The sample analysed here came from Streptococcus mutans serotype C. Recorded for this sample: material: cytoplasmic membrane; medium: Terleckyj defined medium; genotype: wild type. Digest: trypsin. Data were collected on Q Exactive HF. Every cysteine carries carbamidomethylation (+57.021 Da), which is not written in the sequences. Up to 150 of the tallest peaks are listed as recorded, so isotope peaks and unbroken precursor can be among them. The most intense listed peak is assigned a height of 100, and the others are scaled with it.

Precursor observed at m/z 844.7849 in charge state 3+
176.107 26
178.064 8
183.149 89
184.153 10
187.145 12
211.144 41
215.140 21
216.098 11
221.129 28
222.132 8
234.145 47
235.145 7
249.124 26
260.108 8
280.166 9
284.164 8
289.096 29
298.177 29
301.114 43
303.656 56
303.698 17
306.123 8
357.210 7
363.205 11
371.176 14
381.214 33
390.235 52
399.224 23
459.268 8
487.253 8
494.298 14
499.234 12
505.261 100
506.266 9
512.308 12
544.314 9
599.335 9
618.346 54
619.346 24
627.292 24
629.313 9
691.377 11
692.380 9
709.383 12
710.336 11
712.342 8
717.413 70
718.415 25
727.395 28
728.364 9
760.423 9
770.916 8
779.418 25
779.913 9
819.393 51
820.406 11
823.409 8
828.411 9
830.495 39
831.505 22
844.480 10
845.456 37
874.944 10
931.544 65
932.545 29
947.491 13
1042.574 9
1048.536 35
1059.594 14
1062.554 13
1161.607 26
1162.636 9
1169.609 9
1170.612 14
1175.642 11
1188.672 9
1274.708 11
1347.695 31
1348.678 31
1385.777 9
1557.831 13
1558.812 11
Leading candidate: FTPISTISQPICQQTIVIN(deam)GVSK
Confidence: 0.99
Other possibilities: none
Modified residues: deamidation on N19 | Calculated monoisotopic mass: 2531.3305 Da | Error: +0.9 ppm | Explained intensity: 48% | Protein match: Asparagine--oxo-acid transaminase (aspB, Q8DTM1) | Residues: 217-239 | Organism: Streptococcus mutans | Precursor neutral mass: 2531.333 Da | Order not shown by the fragments: F1-T2, P3-I7, S8-Q9, P10-I11, C12-Q13, G20-V21, S22-K23
Assigned peaks: a2 = 221.13; a2 13C = 222.13; y2 = 234.15; y2 13C = 235.15; b2 = 249.12; PIS-H2O internal = 280.17; PIS internal = 298.18; PIC internal = 371.18; y4 = 390.24; TPIS internal = 399.22; y5-H2O = 487.25; QPIC internal = 499.23; y5 = 505.26; y5 13C = 506.27; PISTI internal = 512.31; PISTIS internal = 599.34; y6 = 618.35; y6 13C = 619.35; PICQQ internal = 627.29; y7 = 717.41; y7 13C = 718.42; b7 = 760.42; y14++ = 779.42; y14++ 13C = 779.91; y8 = 830.50; y8 13C = 831.51; y9 = 931.54; y9 13C = 932.55; y10-NH3 = 1042.57; y10 = 1059.59; y12 = 1347.70; y14 = 1557.83